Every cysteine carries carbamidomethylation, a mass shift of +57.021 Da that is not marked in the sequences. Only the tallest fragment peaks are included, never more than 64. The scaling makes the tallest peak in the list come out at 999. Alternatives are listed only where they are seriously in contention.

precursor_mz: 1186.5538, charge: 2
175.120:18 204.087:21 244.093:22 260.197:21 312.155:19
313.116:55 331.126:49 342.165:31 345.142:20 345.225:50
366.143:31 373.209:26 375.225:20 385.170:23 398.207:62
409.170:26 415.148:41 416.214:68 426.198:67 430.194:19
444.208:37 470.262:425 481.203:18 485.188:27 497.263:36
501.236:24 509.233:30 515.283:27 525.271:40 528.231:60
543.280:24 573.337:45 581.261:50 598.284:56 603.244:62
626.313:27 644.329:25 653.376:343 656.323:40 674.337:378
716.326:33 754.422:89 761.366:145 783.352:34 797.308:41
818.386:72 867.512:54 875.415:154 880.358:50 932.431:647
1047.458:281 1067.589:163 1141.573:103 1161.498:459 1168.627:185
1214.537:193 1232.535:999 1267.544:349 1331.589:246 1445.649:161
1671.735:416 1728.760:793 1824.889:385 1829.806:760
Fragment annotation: {"260.20": "y2", "375.23": "y3", "674.34": "y6", "761.37": "y7", "818.39": "y8", "875.42": "y9", "932.43": "y10", "1047.46": "y11", "1161.50": "y12", "581.26": "y12 2+", "1232.54": "y13", "1331.59": "y14", "1445.65": "y15", "1671.74": "y17", "1728.76": "y18", "1829.81": "y19", "244.09": "b3", "331.13": "b4", "444.21": "b5", "543.28": "b6", "644.33": "b7", "656.32": "y6-H2O", "1214.54": "y13-H2O", "313.12": "b4-H2O", "426.20": "b5-H2O", "525.27": "b6-H2O", "626.31": "b7-H2O", "416.21": "a5", "515.28": "a6", "385.17": "internal TGPE", "415.15": "internal PSDD", "528.23": "internal PSDDL"}
Assignment: GGESIVTGPENVANDGGGSPSDDLK
Match probability: 99%
Lower-ranked matches: none
Elemental formula: C96H154N28O42; Precursor error: +6.5 ppm; Bonds covered: 18 of 24; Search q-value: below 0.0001; Source protein: Rhoptry kinase family protein ROP43 (Incomplete catalytic triad) (BN1205_038530, A0A0F7UUL8); Protein positions: 104-128; Measured neutral mass: 2371.093 Da

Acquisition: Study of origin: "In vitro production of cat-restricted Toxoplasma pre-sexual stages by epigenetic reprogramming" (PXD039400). Species listed for the study: Homo sapiens and Toxoplasma gondii RH. Sample conditions: strain: RH AP2XII-1 mAID / AP2XI-2 mAID; material: infected human foreskin fibroblast cells; genotype: AP2XII-1 and AP2XI-2 conditional double knockdown (auxin-inducible degron); treatment: indole-3-acetic acid (AP2 depletion); time: 48 h; medium: DMEM with 10% fetal bovine serum. Digestion enzyme: trypsin. The mass spectrometer used for acquisition was Q Exactive HF.